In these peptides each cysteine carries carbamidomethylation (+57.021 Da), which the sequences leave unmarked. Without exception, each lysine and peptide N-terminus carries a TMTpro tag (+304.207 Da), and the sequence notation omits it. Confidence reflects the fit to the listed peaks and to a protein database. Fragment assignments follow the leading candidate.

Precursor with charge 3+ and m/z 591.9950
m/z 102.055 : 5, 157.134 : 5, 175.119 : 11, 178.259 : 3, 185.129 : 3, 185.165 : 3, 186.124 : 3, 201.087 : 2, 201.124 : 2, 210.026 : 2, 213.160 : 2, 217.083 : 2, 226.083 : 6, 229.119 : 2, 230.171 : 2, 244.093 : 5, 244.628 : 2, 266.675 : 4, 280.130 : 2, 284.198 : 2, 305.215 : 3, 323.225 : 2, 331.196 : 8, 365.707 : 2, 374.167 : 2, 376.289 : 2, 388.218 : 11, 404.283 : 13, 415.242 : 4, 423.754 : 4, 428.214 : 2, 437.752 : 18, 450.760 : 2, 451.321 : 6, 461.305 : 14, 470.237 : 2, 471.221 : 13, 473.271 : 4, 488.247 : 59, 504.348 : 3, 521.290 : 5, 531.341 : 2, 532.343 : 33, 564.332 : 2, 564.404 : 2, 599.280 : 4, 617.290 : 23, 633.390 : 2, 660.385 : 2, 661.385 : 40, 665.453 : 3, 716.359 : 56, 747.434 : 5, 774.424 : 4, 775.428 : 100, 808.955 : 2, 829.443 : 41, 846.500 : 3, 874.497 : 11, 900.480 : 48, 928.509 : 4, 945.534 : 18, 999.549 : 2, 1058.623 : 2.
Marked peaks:
ion	m/z
y1	175.119
y4	488.247
y4++	244.628
y5	617.290
y6	716.359
y7	829.443
y8	900.480
y9	999.549
b1	404.283
b2	461.305
b3	532.343
b4	661.385
b5	775.428
b6	874.497
b7	945.534
b8	1058.623
y3-NH3	374.167
y4-H2O	470.237
y4-NH3	471.221
y5-H2O	599.280
b7-NH3	928.509
a1	376.289
a3	504.348
a4	633.390
a5	747.434
a6	846.500
int. AI-CO	157.134
int. AI	185.129
int. IV-CO	185.165
int. AE	201.087
int. VE-CO	201.124
int. IV	213.160
int. SE	217.083
int. EN-H2O	226.083
int. VE	229.119
int. EN	244.093
int. VAI	284.198
Imm-E	102.055
cleaved tag	305.215
Leading candidate: VGAENVAIVEPSER (99%)
Modifications: only the fixed ones
Chemical formula: C70[13C]7H129N19[15N]2O26
Monoisotopic mass: 1772.9593 Da
Mass error: +2.2 ppm
Bonds covered: 11 of 13
Protein match: Sulfide:quinone oxidoreductase, mitochondrial (Sqor, Q9R112)
Organism: Mus musculus
Observed mass: 1772.963 Da

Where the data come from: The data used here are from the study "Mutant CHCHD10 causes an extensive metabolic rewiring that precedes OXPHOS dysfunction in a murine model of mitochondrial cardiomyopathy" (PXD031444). Taxon: Mus musculus. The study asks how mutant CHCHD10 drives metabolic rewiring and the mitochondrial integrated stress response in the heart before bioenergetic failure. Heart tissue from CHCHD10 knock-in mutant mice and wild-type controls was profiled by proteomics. Experimental condition: material: heart. Digestion protease: trypsin. Instrument: Orbitrap Fusion Lumos; fragmentation: HCD.